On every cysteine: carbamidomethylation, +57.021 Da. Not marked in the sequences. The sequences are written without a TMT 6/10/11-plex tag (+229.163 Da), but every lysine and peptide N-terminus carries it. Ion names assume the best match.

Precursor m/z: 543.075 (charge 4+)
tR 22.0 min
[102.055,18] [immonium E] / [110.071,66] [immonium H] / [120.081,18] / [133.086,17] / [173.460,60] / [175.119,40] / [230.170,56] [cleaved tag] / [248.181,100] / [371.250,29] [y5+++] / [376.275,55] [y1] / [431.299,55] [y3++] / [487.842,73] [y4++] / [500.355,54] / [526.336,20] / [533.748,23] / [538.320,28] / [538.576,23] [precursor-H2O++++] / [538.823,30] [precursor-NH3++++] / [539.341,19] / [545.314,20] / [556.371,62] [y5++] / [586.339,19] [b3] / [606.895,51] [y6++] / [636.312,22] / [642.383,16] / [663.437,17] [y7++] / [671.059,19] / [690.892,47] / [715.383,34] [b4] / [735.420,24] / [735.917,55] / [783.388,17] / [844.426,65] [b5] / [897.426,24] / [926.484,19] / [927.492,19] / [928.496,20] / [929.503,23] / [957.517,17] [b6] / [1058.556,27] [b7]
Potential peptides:
#1 QVEEELTHLQKK (high, 99%)
Chemical formula: C88[13C]12H168N21[15N]3O28 | Monoisotopic mass: 2168.2774 Da | Bond coverage: 8 of 11 | Protein: Isoform 2 of Tropomyosin alpha-4 chain (TPM4, P67936-2) | Protein positions: 38-49 | Organism: Homo sapiens | Neutral mass: 2168.271 Da | Residues the ladder does not order: Q1-E3, Q10-K11

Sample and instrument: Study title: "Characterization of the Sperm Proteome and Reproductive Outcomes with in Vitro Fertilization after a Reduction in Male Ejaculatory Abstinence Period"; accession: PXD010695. Derived from Homo sapiens. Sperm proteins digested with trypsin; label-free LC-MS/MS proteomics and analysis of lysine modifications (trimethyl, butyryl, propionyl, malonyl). Recorded for this sample: material: sperm from semen; clinical group: normal. Enzymatic digestion was performed using trypsin. Instrument and fragmentation method: Orbitrap Fusion, HCD.